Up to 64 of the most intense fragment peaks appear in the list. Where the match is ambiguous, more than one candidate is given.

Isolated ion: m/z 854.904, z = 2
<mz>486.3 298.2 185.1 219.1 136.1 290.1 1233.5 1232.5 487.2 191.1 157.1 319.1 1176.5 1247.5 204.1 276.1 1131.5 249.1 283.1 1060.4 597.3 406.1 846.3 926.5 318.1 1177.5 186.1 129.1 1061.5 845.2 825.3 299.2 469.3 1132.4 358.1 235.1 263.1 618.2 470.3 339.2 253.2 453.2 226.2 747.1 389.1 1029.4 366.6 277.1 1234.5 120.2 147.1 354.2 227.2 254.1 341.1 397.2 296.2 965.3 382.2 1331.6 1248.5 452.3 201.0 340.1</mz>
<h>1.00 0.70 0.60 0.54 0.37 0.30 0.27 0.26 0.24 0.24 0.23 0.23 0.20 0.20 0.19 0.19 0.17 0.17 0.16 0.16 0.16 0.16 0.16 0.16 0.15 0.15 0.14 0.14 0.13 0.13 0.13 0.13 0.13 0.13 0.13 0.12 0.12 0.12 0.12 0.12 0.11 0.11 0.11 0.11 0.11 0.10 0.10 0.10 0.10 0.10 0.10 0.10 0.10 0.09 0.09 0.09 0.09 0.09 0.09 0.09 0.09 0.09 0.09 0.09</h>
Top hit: ALLVT[Phospho]ASQCQQPAGNK, very strong, 98%
PTMs: phosphorylation on T5
Matched intensity: 37%
Bond coverage: 9 of 15
From protein: Adenylyl cyclase-associated protein 1 (Cap1, Q08163)
Organism: Rattus norvegicus
Measured neutral mass: 1707.793 Da
Order taken from the database: A1-L2, S7-Q11, G14-N15
Annotated peaks: y5 = 486.3 | b3 = 298.2 | b2 = 185.1 | y5 isotope = 487.2 | a2 = 157.1 | y11 = 1131.5 | y10 = 1060.4 | y6-NH3 = 597.3 | y3 = 318.1 | y1-H2O = 129.1 | y10 isotope = 1061.5 | y5-NH3 = 469.3 | y11 isotope = 1132.4 | y4 = 389.1 | y1 = 147.1 | b4 = 397.2

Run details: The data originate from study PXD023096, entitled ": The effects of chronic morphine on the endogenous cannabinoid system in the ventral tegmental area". The biological material was derived from Rattus norvegicus. Conditions of this sample: strain: Sprague Dawley; material: ventral tegmental area tissue; extract: RIPA lysate, SDS-PAGE in-gel trypsin digest. Spectra were acquired on Orbitrap Fusion Lumos. Fragment m/z values are accurate only to about 0.5.